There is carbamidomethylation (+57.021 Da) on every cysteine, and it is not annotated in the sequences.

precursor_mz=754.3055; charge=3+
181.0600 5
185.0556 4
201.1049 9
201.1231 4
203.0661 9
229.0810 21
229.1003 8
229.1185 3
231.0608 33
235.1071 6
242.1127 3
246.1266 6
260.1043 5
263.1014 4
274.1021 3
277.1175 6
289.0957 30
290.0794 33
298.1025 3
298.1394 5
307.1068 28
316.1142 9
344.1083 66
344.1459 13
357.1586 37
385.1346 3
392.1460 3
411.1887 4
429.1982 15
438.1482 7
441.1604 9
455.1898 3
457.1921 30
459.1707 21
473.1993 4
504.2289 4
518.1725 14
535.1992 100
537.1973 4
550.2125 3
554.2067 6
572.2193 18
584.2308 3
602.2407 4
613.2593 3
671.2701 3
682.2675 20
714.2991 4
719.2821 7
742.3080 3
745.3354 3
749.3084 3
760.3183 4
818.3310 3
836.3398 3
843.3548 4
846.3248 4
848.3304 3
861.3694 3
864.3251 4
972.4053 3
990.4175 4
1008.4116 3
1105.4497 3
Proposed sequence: (ac)-ADDLDFETGDAGASATFPMQC
Conf.: firm, 99%
Elemental formula: C94H137N23O38S2
Calculated mass: 2259.8936 Da
Share of listed intensity explained: 83%
Bonds covered: 10 of 20
Measured neutral mass: 2259.895 Da
Fragment matches:
181.0600 5 n/a
185.0556 4 n/a
201.1049 9 int PM-CO
201.1231 4 int DL-CO
203.0661 9 int DD-CO
229.0810 21 b2+
229.1003 8 int PM
229.1185 3 int DL
231.0608 33 int DD
235.1071 6 int DF-CO
242.1127 3 n/a
246.1266 6 n/a
260.1043 5 int MQ
263.1014 4 int DF
274.1021 3 int TGD
277.1175 6 int FE
289.0957 30 y2-H2O+
290.0794 33 y2-NH3+
298.1025 3 n/a
298.1394 5 n/a
307.1068 28 y2+
316.1142 9 a3+
344.1083 66 b3+
344.1459 13 int DDL
357.1586 37 int PMQ
385.1346 3 n/a
392.1460 3 int DFE
411.1887 4 n/a
429.1982 15 a4+
438.1482 7 y3+
441.1604 9 n/a
455.1898 3 n/a
457.1921 30 b4+
459.1707 21 int DDLD
473.1993 4 n/a
504.2289 4 int FPMQ
518.1725 14 y4-NH3+
535.1992 100 y4+
537.1973 4 n/a
550.2125 3 n/a
554.2067 6 b5-H2O+
572.2193 18 b5+
584.2308 3 n/a
602.2407 4 n/a
613.2593 3 n/a
671.2701 3 n/a
682.2675 20 y5+
714.2991 4 n/a
719.2821 7 b6+
742.3080 3 n/a
745.3354 3 n/a
749.3084 3 n/a
760.3183 4 n/a
818.3310 3 n/a
836.3398 3 y7-H2O+
843.3548 4 n/a
846.3248 4 n/a
848.3304 3 b7+
861.3694 3 n/a
864.3251 4 n/a
972.4053 3 n/a
990.4175 4 n/a
1008.4116 3 n/a
1105.4497 3 n/a

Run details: Source species: Homo sapiens. Sample details: strain: BT-474; material: cultured breast cancer cells; extract: phosphopeptide enrichment; fraction: 3. Fragmentation = HCD.